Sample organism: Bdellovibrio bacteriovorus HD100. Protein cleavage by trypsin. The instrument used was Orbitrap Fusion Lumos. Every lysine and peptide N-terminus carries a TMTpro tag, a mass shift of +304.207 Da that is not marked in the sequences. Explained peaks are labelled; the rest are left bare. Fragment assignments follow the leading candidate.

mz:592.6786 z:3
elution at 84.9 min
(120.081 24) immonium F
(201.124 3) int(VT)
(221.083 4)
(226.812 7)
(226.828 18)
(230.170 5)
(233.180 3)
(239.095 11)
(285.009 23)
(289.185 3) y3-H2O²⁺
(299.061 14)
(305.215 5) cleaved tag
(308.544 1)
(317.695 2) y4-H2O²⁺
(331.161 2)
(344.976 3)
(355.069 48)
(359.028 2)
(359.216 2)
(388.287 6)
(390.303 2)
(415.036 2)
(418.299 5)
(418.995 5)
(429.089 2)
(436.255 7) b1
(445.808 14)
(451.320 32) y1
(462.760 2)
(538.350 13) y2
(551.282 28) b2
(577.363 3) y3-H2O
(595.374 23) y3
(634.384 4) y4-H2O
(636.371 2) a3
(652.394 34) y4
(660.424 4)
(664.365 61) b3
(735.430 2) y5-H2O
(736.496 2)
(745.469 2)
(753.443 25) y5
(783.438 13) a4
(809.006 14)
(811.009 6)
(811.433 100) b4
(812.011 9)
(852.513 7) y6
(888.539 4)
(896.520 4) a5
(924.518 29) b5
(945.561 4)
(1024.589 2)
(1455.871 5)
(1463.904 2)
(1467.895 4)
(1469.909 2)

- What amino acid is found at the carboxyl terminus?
  The residue is lysine (K).

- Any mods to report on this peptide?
  Modifications to report: none.

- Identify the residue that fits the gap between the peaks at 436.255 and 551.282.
  The gap equals 115.027 and corresponds to aspartate (D), which has a residue mass of 115.027.

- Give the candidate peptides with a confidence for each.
  MDLFIVTGGSK (0.99)

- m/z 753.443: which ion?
  The peak at m/z 753.443 belongs to y5, i.e. the last 5 residues (TGGSK), charge 1+.

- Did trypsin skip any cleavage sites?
  None were missed.

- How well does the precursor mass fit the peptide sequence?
  theoretical_mz=592.6789; error=-0.5 ppm.